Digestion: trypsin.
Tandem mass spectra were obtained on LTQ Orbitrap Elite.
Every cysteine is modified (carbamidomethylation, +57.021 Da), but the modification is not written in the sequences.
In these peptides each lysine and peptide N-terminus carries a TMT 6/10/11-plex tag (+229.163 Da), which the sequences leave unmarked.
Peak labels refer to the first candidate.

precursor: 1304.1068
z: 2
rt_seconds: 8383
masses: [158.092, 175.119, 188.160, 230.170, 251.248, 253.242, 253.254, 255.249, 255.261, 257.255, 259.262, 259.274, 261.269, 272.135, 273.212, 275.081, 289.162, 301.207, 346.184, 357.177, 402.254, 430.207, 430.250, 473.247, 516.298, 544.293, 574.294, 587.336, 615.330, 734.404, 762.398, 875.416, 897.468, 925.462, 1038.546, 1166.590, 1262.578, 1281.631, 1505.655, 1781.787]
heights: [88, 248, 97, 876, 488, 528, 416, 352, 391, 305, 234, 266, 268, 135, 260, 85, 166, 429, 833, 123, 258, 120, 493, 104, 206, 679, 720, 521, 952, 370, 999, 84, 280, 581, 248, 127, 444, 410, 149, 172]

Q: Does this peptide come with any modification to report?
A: Yes. Modification list: oxidation on M18.

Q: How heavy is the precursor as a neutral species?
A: Applying (m/z − 1.00728) × 2 yields 2606.199 Da.

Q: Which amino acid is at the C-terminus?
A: Arginine, symbol R.

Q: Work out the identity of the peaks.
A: y1 +R (175.119), y2 +N (289.162), b1 +A (301.207), b2 +E (430.250), b3 +N (544.293), b4 +A (615.330), b5 +F (762.398), b6 +Y (925.462), b7 +L (1038.546), b9 +QD (1281.631), y1-NH3 (158.092), y2-NH3 (272.135), y4-CH4SO (473.247), y5-CH4SO (574.294), y8-CH4SO (875.416), y11-CH4SO (1262.578), a1 (273.212), a2 (402.254), a3 (516.298), a4 (587.336), a5 (734.404), a6 (897.468), internal CN (275.081), internal LQD (357.177), intact tag (230.170)

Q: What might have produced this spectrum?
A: AENAFYLQDICNSVDTTM[Oxidation]NR
Posterior probability: 99%
Not ruled out: nothing close

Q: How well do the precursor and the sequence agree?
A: Theory gives m/z 1304.1045; the error is then +1.8 ppm.

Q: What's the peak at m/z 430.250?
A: Ion: b2. m/z: 430.250. Corresponds to the first 2 residues (AE), charge 1+.

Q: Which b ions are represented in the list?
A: b1, b2, b3, b4, b5, b6, b7 and b9.

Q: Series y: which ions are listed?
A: y1 and y2.